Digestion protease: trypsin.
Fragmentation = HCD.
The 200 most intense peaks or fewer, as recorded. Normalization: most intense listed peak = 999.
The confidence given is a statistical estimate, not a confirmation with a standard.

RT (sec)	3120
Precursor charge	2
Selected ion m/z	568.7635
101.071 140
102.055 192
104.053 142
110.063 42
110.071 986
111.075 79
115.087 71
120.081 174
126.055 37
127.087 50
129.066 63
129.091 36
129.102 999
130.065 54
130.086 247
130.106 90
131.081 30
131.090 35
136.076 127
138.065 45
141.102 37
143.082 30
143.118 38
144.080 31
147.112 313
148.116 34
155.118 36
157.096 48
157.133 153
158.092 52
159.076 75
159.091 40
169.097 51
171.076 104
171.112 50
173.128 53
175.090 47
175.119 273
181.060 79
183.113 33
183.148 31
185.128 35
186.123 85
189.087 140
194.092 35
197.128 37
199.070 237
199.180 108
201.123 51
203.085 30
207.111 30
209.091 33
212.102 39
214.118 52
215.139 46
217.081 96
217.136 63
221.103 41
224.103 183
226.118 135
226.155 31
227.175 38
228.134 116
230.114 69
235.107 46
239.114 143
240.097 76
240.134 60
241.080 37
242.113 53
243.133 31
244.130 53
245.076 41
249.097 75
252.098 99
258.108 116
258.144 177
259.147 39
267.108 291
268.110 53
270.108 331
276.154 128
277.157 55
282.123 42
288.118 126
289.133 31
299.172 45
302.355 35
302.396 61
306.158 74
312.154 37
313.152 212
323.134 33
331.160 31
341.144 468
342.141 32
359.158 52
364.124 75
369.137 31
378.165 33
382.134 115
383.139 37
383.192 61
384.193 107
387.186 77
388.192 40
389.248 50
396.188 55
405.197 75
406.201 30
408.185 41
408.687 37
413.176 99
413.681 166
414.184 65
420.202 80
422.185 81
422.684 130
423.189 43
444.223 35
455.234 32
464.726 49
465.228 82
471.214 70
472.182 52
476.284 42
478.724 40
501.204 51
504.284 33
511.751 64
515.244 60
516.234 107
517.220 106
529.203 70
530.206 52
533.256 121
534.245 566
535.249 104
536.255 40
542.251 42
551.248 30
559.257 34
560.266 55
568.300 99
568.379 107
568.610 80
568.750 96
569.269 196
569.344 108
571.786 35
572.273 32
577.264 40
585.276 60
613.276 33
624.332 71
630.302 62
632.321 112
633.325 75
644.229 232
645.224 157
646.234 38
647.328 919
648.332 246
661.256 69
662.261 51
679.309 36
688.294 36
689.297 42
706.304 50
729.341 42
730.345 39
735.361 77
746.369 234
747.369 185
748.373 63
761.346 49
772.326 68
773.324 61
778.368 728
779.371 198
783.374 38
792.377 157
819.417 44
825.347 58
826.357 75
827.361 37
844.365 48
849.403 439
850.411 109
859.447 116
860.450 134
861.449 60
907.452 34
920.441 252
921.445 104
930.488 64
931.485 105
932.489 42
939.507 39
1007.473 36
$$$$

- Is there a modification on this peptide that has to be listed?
  No modification to report.

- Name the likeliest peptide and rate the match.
  1) ESAAMLNNMR, probability 0.99

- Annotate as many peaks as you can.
  175.119 is y1 | 306.158 is y2 | 420.202 is y3 | 534.245 is y4 | 647.328 is y5 | 778.368 is y6 | 849.403 is y7 | 920.441 is y8 | 1007.473 is y9 | 217.081 is b2 | 288.118 is b3 | 359.158 is b4 | 158.092 is y1-NH3 | 289.133 is y2-NH3 | 516.234 is y4-H2O | 517.220 is y4-NH3 | 630.302 is y5-NH3 | 761.346 is y6-NH3 | 199.070 is b2-H2O | 270.108 is b3-H2O | 341.144 is b4-H2O | 472.182 is b5-H2O | 102.055 is a1 | 189.087 is a2 | 331.160 is a4 | 212.102 is internal-SAA-H2O | 230.114 is internal-SAA | 104.053 is immonium M | 535.249 is y4 isotope | 536.255 is y4 2nd isotope | 648.332 is y5 isotope | 779.371 is y6 isotope | 850.411 is y7 isotope | 921.445 is y8 isotope

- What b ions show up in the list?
  b2, b3 and b4.

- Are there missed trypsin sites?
  No missed sites.

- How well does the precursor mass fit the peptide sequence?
  The mass error is +0.9 ppm, as the calculated m/z is 568.7630.

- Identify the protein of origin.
  Solute carrier family 12 member 6 (Slc12a6, Q924N4, Mus musculus), residues 310 to 319 (other genes whose proteins hold it: 3).